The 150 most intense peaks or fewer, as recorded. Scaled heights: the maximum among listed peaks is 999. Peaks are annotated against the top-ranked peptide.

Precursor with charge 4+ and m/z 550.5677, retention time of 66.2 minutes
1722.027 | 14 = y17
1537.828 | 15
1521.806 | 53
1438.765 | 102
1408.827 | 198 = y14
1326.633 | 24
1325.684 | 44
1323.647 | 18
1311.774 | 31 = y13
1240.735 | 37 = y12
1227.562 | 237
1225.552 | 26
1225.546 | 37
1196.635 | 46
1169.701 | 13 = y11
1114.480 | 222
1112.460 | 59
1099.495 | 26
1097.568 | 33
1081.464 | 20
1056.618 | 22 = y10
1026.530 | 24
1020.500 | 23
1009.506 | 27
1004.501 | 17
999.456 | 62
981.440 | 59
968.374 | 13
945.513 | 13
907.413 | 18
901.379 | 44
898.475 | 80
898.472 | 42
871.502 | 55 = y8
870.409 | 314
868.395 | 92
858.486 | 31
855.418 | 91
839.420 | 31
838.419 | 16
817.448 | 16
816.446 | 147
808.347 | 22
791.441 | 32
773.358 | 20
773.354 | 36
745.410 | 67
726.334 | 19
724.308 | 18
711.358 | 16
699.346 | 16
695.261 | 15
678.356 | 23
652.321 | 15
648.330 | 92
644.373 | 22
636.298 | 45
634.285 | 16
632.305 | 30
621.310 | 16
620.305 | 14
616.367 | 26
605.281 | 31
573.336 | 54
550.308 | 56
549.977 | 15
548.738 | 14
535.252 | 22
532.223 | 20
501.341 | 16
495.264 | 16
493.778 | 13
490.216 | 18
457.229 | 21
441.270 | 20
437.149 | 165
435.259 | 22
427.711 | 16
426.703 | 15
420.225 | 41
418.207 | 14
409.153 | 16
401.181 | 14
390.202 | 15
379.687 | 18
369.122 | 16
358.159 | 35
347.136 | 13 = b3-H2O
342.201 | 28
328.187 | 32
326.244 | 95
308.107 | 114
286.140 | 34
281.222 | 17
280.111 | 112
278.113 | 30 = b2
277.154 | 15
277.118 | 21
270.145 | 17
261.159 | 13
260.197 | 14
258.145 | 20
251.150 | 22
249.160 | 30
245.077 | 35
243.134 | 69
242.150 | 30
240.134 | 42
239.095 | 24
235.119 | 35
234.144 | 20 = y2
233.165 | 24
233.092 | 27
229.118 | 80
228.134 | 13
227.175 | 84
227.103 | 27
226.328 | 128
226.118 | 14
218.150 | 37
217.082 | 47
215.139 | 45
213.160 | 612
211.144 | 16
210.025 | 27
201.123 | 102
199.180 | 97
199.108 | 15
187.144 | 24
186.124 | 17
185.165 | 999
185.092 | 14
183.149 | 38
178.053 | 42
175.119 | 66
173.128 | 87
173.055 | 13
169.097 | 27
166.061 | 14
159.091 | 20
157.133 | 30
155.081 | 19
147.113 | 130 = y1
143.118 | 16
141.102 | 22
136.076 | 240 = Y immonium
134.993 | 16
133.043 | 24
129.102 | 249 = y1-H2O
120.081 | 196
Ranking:
1) YNSLSILPAALGKPVRDVASK (prob. 90%)
Modified residues: none
Matched intensity: 13%
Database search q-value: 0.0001
From protein: Prostamide/prostaglandin F synthase (Prxl2b, D3ZVR7)
Neutral mass: 2198.242 Da
Order taken from the database: Y1-N2, S3-L4, S5-L7, G12-K13, P14-A19

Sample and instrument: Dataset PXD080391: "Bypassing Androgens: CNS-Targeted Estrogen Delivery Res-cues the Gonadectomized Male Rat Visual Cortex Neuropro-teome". This sample is of Rattus norvegicus origin. Enzymatic digestion was performed using trypsin. Instrument used: Orbitrap Exploris 480.